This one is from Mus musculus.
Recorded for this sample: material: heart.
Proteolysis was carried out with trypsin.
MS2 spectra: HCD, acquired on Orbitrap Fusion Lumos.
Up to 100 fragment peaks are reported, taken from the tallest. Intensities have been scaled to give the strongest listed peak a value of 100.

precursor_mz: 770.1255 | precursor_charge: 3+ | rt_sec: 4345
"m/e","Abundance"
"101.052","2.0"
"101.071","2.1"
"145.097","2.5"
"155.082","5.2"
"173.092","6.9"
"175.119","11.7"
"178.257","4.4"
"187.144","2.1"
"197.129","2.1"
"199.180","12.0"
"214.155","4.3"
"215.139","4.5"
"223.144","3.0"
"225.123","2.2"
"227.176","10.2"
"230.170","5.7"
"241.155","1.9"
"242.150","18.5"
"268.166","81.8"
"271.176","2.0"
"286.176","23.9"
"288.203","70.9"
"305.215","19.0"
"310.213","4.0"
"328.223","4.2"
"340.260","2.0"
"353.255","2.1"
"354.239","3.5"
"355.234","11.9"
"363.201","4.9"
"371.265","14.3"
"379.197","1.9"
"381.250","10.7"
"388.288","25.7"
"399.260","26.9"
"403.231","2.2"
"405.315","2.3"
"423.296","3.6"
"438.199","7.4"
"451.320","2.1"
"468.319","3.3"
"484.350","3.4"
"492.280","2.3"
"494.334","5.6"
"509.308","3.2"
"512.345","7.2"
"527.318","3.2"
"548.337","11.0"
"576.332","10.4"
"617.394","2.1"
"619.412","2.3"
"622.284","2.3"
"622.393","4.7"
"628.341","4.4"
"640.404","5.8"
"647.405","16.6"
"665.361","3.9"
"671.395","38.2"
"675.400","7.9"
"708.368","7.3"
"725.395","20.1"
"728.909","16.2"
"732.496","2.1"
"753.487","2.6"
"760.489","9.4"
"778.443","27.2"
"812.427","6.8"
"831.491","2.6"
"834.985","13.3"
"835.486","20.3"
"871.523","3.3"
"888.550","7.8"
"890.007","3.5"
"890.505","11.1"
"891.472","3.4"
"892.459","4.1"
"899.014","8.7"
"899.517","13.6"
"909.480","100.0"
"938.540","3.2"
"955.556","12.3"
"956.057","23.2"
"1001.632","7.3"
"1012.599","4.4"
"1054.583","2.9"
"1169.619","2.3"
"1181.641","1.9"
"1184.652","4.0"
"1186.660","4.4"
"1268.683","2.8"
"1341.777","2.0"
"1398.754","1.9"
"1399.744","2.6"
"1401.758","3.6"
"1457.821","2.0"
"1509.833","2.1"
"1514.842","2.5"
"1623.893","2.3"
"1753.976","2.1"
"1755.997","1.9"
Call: ATLILQIVDK[+304.2071]PSPPQDIR, confident, 99%
Chemical formula: C98[13C]7H179N25[15N]2O30 | Organism: Mus musculus | Observed mass: 2307.355 Da
Matched peaks: 101.071 is immonium Q | 145.097 is a2 | 155.082 is b2-H2O | 173.092 is b2 | 175.119 is y1 | 187.144 is internal-TL-CO | 197.129 is internal-TL-H2O | 199.180 is internal-LI-CO | 214.155 is internal-LQ-CO | 215.139 is internal-TL | 227.176 is internal-LI | 242.150 is internal-LQ | 268.166 is b3-H2O | 271.176 is y2-NH3 | 286.176 is b3 | 288.203 is y2 | 305.215 is tag ion | 310.213 is internal-TLI-H2O | 328.223 is internal-TLI | 340.260 is internal-LIL | 355.234 is internal-ILQ | 363.201 is y6++ | 371.265 is a4 | 379.197 is internal-PSPP | 381.250 is b4-H2O | 399.260 is b4 | 403.231 is y3 | 438.199 is internal-PPQD | 468.319 is internal-LILQ | 484.350 is a5 | 494.334 is b5-H2O | 512.345 is b5 | 548.337 is internal-DK[+304.2071] | 617.394 is internal-K[+304.2071]PS | 622.284 is internal-PSPPQD | 622.393 is b6-H2O | 628.341 is y5 | 640.404 is b6 | 647.405 is internal-VDK[+304.2071] | 671.395 is y9++ | 708.368 is y6-NH3 | 725.395 is y6 | 728.909 is y10++ | 753.487 is b7 | 760.489 is internal-IVDK[+304.2071] | 778.443 is y11++ | 812.427 is y7 | 834.985 is y12++ | 835.486 is y12++ 13C | 890.007 is y13-H2O++ | 890.505 is y13-NH3++ | 891.472 is y8-H2O | 892.459 is y8-NH3 | 899.014 is y13++ | 899.517 is y13++ 13C | 909.480 is y8 | 955.556 is y14++ | 956.057 is y14++ 13C | 1341.777 is y9